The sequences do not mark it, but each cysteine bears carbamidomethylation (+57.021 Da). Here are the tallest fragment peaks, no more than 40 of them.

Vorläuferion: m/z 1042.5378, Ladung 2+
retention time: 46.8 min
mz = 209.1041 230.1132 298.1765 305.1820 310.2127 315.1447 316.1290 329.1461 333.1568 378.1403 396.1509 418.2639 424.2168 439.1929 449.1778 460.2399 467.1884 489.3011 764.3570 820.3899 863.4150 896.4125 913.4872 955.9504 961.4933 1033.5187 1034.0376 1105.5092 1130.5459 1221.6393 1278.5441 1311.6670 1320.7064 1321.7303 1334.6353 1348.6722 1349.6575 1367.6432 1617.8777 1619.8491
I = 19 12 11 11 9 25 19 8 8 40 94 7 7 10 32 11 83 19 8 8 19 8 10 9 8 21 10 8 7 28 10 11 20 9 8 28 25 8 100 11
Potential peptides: {"EEHAPSIVFIDEIDAIGTK": "90%"}
Elemental formula: C93H146N22O32
Error: +6.6 ppm
Bond coverage: 10 of 18
Taxon: Homo sapiens
Measured neutral mass: 2083.061 Da
Ions assigned: y15 1617.8777; b3 396.1509; b4 467.1884; b3-H2O 378.1403; b4-H2O 449.1778; y11 1221.6393; b12-H2O 1349.6575; precursor-H2O++ 1033.5187; y12 1320.7064; int(HA) 209.1041; b8 863.4150; y5 489.3011; y3 305.1820; int(PSI) 298.1765; a4 439.1929; y17++ 913.4872; b7 764.3570; y9 961.4933; b12 1367.6432; y4 418.2639

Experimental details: Organism of origin: Homo sapiens. Recorded for this sample: run type: fraction series; strain: Hep3B; material: cells; health: hepatocellular carcinoma; method: Q Exactive, data-dependent LC-MS/MS; fraction: fraction 2. The fragments were produced by HCD.